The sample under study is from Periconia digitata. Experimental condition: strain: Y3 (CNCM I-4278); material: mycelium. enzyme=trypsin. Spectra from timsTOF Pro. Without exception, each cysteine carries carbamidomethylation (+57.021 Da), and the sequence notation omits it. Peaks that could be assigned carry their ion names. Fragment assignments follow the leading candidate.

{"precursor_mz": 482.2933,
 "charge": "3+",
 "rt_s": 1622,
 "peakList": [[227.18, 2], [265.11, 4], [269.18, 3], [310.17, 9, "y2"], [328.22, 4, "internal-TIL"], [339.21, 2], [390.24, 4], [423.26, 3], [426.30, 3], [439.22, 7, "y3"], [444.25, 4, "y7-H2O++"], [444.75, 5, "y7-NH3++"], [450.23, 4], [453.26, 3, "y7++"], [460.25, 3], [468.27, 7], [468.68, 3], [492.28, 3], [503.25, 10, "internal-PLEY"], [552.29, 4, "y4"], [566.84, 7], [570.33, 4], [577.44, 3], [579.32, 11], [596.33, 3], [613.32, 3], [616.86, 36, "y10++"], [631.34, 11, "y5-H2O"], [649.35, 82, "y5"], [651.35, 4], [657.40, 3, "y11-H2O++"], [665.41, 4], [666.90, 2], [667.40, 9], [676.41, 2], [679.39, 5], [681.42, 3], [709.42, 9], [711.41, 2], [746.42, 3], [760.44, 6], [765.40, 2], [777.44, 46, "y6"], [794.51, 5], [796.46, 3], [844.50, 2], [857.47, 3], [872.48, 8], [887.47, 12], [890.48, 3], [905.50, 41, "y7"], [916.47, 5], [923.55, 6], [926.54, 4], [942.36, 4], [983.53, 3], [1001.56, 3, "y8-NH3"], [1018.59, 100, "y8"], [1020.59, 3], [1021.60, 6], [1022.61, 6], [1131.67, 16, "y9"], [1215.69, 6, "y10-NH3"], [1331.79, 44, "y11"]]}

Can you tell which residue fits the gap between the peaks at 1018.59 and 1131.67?
A residue mass of 113.08, that of leucine or isoleucine (L/I), matches the observed gap of 113.08.

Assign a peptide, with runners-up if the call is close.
{"IVTILQKPLEYK": "99%"}

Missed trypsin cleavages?
No, none.

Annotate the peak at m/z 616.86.
The ion y10++ gives the peak at m/z 616.86; it corresponds to the last 10 residues (TILQKPLEYK), charge 2+.

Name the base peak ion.
mz=1018.59; ion=y8; description=the last 8 residues (LQKPLEYK), charge 1+

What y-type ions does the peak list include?
y2, y3, y4, y5, y6, y7, y8, y9, y10 and y11.